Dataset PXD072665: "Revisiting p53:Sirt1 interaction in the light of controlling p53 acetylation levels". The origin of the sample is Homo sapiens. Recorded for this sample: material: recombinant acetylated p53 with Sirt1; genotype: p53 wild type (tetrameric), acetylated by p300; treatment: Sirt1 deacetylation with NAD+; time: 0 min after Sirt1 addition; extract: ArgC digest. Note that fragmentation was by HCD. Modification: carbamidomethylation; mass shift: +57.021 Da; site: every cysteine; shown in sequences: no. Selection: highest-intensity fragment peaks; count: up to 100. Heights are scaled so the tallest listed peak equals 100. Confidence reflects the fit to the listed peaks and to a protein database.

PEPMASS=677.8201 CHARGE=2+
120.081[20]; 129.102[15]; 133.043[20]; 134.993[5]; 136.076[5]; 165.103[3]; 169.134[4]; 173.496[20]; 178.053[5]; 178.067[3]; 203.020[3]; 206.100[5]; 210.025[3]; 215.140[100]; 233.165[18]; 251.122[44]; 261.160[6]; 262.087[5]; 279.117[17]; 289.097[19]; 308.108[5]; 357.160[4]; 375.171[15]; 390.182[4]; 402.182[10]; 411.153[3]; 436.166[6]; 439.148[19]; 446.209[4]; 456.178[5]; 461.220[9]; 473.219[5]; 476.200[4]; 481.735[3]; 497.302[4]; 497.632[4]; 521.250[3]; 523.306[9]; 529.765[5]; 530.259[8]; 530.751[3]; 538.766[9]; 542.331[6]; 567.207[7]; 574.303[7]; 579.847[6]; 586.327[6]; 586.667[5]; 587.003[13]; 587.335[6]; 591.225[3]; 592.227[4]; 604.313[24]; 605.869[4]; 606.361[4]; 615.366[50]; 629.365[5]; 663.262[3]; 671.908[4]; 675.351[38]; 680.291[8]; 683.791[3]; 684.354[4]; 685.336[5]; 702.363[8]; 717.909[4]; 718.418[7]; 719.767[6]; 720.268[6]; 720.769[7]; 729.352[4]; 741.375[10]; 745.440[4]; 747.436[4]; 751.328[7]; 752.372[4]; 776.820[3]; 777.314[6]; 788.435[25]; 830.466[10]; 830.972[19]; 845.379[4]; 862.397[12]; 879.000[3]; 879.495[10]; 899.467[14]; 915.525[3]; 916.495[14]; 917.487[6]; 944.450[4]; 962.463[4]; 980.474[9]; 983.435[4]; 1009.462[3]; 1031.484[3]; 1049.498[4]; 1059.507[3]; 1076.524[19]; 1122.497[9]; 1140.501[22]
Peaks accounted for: y2 (215.140) | y3 (375.171) | y5 (604.313) | y6 (675.351) | y7 (788.435) | y8 (916.495) | y9 (1076.524) | y9++ (538.766) | b2 (279.117) | b3 (439.148) | b4 (567.207) | b5 (680.291) | b6 (751.328) | b8 (980.474) | b9 (1140.501) | y3-H2O (357.160) | y8-NH3 (899.467) | y9-NH3 (1059.507) | y9-H2O++ (529.765) | b5-NH3 (663.262) | b7-NH3 (862.397) | b8-H2O (962.463) | b8-H2O++ (481.735) | b9-H2O (1122.497) | a2 (251.122) | a3 (411.153) | internal-TC (262.087) | internal-CQ (289.097) | internal-FC (308.108) | internal-KTC (390.182) | internal-CQL (402.182) | internal-FCQ (436.166) | internal-AKTC (461.220) | internal-CQLA (473.219) | imm F (120.081) | imm C(cam) (133.043)
Peptide call: MFCQLAKTCPV
Probability correct: 99%
Calculated mass: 1353.6243 Da | Matched intensity: 56% | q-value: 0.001 | Source protein: Cellular tumor antigen p53 (TP53, P04637) | Species: Homo sapiens | Neutral mass: 1353.626 Da | Cleavage: one end was not made by the enzyme | Order taken from the database: M1-F2, K7-T8, P10-V11